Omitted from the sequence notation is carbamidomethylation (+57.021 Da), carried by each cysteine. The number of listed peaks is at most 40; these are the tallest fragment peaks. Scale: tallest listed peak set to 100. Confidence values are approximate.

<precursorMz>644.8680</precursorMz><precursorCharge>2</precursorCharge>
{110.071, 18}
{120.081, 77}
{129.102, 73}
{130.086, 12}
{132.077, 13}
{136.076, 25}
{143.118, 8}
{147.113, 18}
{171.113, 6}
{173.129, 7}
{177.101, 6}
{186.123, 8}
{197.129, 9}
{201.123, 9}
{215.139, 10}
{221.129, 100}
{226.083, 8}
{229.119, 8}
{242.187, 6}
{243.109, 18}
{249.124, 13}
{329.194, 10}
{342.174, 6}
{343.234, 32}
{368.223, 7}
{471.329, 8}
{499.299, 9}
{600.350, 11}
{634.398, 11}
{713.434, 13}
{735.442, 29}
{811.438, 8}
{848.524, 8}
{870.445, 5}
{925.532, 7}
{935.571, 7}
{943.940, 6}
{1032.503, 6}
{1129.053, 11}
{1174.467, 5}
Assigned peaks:
136.076	imm(Y)
713.434	y(7)
600.350	y(6)
329.194	y(3)
499.299	y(5)
143.118	a(2)
171.113	b(2)
Putative IDs:
1. AVEYLLTGIPGR, 0.90
Precursor error: +2.1 ppm; Intensity explained: 12%; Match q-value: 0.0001

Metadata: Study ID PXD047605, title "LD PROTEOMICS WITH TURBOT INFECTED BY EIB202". The sample analysed here came from Scophthalmus maximus. Liver homogenised in sucrose buffer, lipid droplets purified by ultracentrifugation and washing, proteins extracted; 4D label-free LC-MS/MS on Q Exactive HF. Conditions of this sample: material: liver lipid droplets; time: 48 hours post-injection; treatment: PBS injection (control). The digestion used trypsin. The measurements used Q Exactive HF as the mass spectrometer and HCD for fragmentation.